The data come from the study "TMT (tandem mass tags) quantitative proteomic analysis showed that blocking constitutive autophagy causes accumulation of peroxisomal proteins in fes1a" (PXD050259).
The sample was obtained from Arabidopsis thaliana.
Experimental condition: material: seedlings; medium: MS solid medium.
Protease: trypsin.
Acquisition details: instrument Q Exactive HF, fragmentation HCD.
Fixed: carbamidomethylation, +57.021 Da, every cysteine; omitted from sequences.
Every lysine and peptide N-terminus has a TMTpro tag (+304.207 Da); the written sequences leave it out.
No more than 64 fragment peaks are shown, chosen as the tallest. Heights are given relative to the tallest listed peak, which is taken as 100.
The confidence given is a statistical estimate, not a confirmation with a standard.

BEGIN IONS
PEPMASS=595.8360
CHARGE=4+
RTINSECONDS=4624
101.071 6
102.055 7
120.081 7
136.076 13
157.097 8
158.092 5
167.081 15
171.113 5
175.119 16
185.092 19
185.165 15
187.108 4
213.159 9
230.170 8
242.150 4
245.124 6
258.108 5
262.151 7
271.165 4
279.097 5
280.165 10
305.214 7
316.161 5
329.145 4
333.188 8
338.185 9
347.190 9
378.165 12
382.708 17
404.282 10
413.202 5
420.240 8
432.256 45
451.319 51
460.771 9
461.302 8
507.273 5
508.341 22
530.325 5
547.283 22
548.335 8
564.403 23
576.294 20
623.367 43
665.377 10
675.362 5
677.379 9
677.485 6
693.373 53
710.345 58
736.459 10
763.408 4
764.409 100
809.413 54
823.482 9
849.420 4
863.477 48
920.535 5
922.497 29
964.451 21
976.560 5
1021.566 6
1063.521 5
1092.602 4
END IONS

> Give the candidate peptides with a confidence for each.
VGSEGDDVQALQEALLK, firm, 99%

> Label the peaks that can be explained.
mz,ion
451.319,y1
564.403,y2
677.485,y3
404.282,b1
461.302,b2
548.335,b3
677.379,b4
849.420,b6
964.451,b7
1063.521,b8
530.325,b3-H2O
101.071,imm(Q)
102.055,imm(E)
305.214,tag ion

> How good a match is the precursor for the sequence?
Taking 595.8358 as the calculated m/z, the error equals +0.3 ppm.

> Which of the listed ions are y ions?
y1, y2 and y3.